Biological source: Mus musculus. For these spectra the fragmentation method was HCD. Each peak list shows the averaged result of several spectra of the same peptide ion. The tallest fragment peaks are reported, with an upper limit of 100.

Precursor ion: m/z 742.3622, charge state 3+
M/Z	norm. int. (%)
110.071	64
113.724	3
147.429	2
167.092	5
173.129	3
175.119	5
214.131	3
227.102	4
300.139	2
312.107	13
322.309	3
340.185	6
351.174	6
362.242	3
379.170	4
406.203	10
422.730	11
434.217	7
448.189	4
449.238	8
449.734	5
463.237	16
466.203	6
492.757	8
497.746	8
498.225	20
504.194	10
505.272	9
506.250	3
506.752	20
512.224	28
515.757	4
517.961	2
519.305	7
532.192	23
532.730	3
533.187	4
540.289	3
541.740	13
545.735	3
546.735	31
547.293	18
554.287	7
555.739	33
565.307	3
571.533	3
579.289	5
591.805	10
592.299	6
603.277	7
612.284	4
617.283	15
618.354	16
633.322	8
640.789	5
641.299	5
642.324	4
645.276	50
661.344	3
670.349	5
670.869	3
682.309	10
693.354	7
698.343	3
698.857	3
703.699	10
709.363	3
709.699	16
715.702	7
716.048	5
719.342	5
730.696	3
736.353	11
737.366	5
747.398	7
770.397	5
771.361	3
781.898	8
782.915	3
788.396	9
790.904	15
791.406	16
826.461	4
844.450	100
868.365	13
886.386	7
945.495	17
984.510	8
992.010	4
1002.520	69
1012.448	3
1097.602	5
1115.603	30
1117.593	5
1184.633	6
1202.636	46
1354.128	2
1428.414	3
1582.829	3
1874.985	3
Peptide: [iTRAQ4plex]-S[Phospho]GYIPSGHSLGTPELVSSGR [confident]
Mods: an iTRAQ 4-plex tag on the N-terminus and phosphorylation on S1; Calculated mass: 2224.0647 Da; Protein match: Tensin-1 (Tns1, E9Q0S6); Residues whose order the peaks leave open: G2-Y3, P5-S6, S17-G19
Peak assignments: 175.119 -> y1 | 406.203 -> y4 | 505.272 -> y5 | 618.354 -> y6 | 747.398 -> y7 | 844.450 -> y8 | 422.730 -> y8 2+ | 945.495 -> y9 | 1002.520 -> y10 | 1115.603 -> y11 | 1202.636 -> y12 | 670.349 -> y13 2+ | 698.857 -> y14 2+ | 790.904 -> y16 2+ | 565.307 -> y17 3+ | 312.107 -> b1 | 532.192 -> b3 | 645.276 -> b4 | 886.386 -> b7 | 512.224 -> b8 2+ | 555.739 -> b9 2+ | 612.284 -> b10 2+ | 640.789 -> b11 2+ | 214.131 -> y2-H2O | 984.510 -> y10-H2O | 492.757 -> y10-H2O 2+ | 1097.602 -> y11-H2O | 1184.633 -> y12-H2O | 661.344 -> y13-H2O 2+ | 781.898 -> y16-H2O 2+ | 434.217 -> b3-H3PO4 | 547.293 -> b4-H3PO4 | 788.396 -> b7-H3PO4 | 868.365 -> b7-H2O | 463.237 -> b8-H3PO4 2+ | 506.752 -> b9-H3PO4 2+ | 546.735 -> b9-H2O 2+ | 603.277 -> b10-H2O 2+ | 591.805 -> b11-H3PO4 2+ | 642.324 -> b12-H3PO4 2+ | 682.309 -> b12-H2O 2+ | 504.194 -> a3 | 617.283 -> a4 | 709.699 -> precursor-H3PO4 3+ | 736.353 -> precursor-H2O 3+ | 227.102 -> int. PE | 340.185 -> int. PEL | 379.170 -> int. PSGH | 466.203 -> int. PSGHS | 579.289 -> int. PSGHSL | 110.071 -> Imm-H | 533.187 -> b3 13C | 592.299 -> b11-H3PO4 2+ 13C | 641.299 -> b11 2+ 13C | 791.406 -> y16 2+ 13C